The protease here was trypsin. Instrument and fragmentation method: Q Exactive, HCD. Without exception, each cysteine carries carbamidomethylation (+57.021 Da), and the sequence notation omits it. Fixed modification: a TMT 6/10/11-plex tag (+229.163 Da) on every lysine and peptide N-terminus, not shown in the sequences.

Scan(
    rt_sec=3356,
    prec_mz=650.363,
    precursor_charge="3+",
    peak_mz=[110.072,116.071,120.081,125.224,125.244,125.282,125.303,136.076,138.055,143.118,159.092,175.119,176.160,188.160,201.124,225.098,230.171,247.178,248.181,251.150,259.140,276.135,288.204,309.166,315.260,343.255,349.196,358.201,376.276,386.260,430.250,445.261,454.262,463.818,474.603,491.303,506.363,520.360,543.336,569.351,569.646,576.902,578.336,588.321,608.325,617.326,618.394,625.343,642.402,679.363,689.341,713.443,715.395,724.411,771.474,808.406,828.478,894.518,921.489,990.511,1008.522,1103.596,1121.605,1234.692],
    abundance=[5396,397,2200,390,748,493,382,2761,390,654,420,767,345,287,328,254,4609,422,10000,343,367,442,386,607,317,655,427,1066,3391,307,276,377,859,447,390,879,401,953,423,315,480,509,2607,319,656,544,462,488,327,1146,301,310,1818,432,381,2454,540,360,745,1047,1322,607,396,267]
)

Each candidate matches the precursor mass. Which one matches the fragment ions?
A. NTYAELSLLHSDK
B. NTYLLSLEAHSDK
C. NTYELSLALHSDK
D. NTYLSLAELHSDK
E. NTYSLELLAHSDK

Answer: A, NTYAELSLLHSDK. Compare the matched b and y ions: 14 for A, 8 for B, 10 for C, 10 for D and 8 for E.

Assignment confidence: confident
Marked peaks:
110.072: Imm-H
136.076: Imm-Y
201.124: internal-LS
225.098: internal-HS
230.171: intact tag
251.150: internal-LH
349.196: y4-H2O^2+
358.201: y4^2+
376.276: y1
445.261: b2
491.303: y2
578.336: y3
608.325: b3
679.363: b4
715.395: y4
808.406: b5
828.478: y5
921.489: b6
990.511: b7-H2O
1008.522: b7
1103.596: b8-H2O
1121.605: b8
1234.692: b9